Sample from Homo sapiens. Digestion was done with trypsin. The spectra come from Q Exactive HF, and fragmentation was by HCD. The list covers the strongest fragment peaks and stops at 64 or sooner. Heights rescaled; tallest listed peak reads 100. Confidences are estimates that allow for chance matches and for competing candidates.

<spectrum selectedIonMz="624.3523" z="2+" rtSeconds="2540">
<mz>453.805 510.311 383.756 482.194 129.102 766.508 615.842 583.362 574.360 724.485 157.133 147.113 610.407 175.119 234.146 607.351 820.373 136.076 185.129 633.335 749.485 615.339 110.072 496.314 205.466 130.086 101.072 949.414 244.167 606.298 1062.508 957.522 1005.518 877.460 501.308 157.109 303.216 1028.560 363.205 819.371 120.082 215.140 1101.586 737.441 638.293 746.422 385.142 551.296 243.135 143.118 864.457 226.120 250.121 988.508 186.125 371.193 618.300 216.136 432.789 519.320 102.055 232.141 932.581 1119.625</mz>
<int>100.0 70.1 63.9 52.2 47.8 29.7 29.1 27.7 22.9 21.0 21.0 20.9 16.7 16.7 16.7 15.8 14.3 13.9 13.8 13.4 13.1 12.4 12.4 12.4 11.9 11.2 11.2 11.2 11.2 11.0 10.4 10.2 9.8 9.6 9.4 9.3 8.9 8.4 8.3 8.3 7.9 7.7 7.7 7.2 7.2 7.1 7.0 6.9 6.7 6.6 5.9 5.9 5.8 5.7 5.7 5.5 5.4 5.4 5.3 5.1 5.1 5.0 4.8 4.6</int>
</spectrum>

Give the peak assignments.
147.11: y1+
234.15: y2+
385.14: y3+
482.19: y4+
638.29: y5+
864.46: y7+
610.41: b5+
766.51: b6+
383.76: b6++
1101.59: b9+
551.30: b9++
129.10: y1-H2O+
130.09: y1-NH3+
216.14: y2-H2O+
749.49: b6-NH3+
615.34: precursor-H2O++
615.84: precursor-NH3++
101.07: Imm-Q

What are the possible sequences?
RQVLIRPC[Trioxidation]SK
How sure: 90%
Not ruled out: none

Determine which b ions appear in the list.
b5, b6 and b9.

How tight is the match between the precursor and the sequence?
Calculation gives m/z 624.3481, hence an error of +6.8 ppm.